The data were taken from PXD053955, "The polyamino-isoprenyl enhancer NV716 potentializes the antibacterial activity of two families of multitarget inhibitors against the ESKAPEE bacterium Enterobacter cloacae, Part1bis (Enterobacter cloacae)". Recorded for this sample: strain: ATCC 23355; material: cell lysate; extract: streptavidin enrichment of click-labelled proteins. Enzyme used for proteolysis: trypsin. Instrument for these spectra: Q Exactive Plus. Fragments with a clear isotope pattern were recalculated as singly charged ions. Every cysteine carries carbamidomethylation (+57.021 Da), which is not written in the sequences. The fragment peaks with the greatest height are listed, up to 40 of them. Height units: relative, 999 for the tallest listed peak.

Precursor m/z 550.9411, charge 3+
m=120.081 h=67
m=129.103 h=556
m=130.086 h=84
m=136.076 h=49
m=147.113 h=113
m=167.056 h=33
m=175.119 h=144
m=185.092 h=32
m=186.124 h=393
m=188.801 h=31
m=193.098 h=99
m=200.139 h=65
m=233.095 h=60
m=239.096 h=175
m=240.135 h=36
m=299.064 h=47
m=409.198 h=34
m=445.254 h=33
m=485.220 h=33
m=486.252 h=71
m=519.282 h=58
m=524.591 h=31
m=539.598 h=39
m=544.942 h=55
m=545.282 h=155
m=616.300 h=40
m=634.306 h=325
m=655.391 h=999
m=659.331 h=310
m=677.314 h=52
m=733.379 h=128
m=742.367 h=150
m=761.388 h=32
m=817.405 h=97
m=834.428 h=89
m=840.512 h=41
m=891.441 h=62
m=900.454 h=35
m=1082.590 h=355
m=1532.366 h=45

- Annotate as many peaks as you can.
  y1 147.113
y4 519.282
y5 634.306
y6 733.379
y7 834.428
y8 891.441
b5 545.282
b6 659.331
b8 817.405
b8²⁺ 409.198
y1-H2O 129.103
y1-NH3 130.086
y5-H2O 616.300
b7-H2O 742.367
p-H2O³⁺ 544.942
imm. F 120.081

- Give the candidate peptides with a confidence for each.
  RPFSGNTGTVDDKEK (confident)

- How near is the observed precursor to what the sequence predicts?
  Calculated m/z: 550.9409; error: +0.3 ppm.

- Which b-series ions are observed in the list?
  b5, b6 and b8.

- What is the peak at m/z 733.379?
  m/z 733.379 is identified as y6, representing the last 6 residues (VDDKEK), charge 1+.